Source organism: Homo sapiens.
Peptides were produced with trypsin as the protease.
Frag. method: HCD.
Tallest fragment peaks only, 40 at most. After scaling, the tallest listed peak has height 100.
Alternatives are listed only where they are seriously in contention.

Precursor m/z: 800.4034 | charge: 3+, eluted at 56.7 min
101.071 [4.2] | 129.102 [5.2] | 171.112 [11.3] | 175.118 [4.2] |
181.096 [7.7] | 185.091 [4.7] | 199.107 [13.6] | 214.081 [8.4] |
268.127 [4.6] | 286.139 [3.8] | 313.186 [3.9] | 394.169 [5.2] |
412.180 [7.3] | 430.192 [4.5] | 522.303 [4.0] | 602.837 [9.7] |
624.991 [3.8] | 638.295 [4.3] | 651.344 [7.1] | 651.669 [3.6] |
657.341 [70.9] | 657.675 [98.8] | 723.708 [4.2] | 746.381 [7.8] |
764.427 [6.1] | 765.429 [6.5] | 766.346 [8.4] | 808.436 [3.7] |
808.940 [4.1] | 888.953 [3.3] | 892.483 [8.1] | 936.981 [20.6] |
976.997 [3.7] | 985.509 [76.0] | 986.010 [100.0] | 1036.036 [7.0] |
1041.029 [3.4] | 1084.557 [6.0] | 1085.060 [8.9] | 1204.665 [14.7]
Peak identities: [(175.118, "y1 +R"), (522.303, "y4 +YLA"), (651.344, "y5 +E"), (764.427, "y6 +L"), (892.483, "y7 +Q"), (1204.665, "y10 +PSK"), (602.837, "y10²⁺"), (808.436, "y14²⁺"), (936.981, "y16²⁺ +PC[Carbamidomethyl]"), (985.509, "y17²⁺ +P"), (1036.036, "y18²⁺ +T"), (1084.557, "y19²⁺ +P"), (430.192, "b5"), (976.997, "y17-NH3²⁺"), (214.081, "b3-H2O"), (412.180, "b5-H2O"), (268.127, "int SPT-H2O"), (286.139, "int SPT"), (313.186, "int PSK"), (638.295, "int PPC[Carbamidomethyl]SPV"), (101.071, "imm(Q)"), (808.940, "y14²⁺ 13C"), (986.010, "y17²⁺ 13C"), (1085.060, "y19²⁺ 13C")]
Candidate peptides:
1. GSSPTPPC[Carbamidomethyl]SPVQPSKQLEYLAR (very high)
Modified residues: carbamidomethylation on C8 | Elemental formula: C104H167N29O34S | Calculated monoisotopic mass: 2398.1951 Da | Explained intensity: 56% | Protein: Double-stranded RNA-binding protein Staufen homolog 2 (STAU2, Q9NUL3) | Residues: 484-505 | Observed mass: 2398.188 Da | Order not shown by the fragments: G1-S3, P7-C8, S9-Q12, P13-K15, Y19-A21